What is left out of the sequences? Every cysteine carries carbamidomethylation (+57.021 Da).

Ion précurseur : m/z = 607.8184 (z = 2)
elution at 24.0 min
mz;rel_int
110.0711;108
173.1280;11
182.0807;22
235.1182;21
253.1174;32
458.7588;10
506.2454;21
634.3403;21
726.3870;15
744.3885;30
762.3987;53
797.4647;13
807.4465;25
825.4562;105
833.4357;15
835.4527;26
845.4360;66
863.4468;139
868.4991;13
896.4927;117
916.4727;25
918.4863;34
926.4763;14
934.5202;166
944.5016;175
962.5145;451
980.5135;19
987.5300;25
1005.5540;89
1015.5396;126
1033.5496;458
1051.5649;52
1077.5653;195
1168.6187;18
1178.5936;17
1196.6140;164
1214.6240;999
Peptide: HPRDKQTVAY
Confidence: confident
Modified residues: none
Formula: C53H83N17O16
Calculated mass: 1213.6204 Da
Precursor mass error: +1.5 ppm
Share of listed intensity explained: 83%
Bond coverage: 8 of 9
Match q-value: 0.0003
Observed mass: 1213.622 Da
Interpreted peaks: precursor = 1214.6240; b(9) = 1033.5496; b(8) = 962.5145; y(9) = 1077.5653; b(8)-H2O = 944.5016; a(8) = 934.5202; b(7) = 863.4468; b(9)-H2O = 1015.5396; imm. H = 110.0711; a(9) = 1005.5540; b(7)-H2O = 845.4360; b(6) = 762.3987; y(2) = 253.1174; b(6)-H2O = 744.3885; a(7) = 835.4527; y(1) = 182.0807; b(4) = 506.2454; b(2) = 235.1182; b(5) = 634.3403; y(8) = 980.5135; PRDKQT internal = 726.3870

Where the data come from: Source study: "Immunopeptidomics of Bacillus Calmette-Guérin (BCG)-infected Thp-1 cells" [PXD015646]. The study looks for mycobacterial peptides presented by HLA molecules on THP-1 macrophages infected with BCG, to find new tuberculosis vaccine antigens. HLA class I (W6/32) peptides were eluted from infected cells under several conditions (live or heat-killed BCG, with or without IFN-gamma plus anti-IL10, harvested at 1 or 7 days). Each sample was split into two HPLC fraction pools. Sample conditions: organism: Homo sapiens infected with Mycobacterium bovis BCG; strain: THP-1; material: macrophage-like cells (PMA-differentiated); treatment: infection with BCG-GFP; extract: HLA class I-bound peptides (W6/32 immunoprecipitation); fraction: pooled odd HPLC fractions. No protease was used to prepare these peptides. Acquisition was done on Orbitrap Fusion Lumos.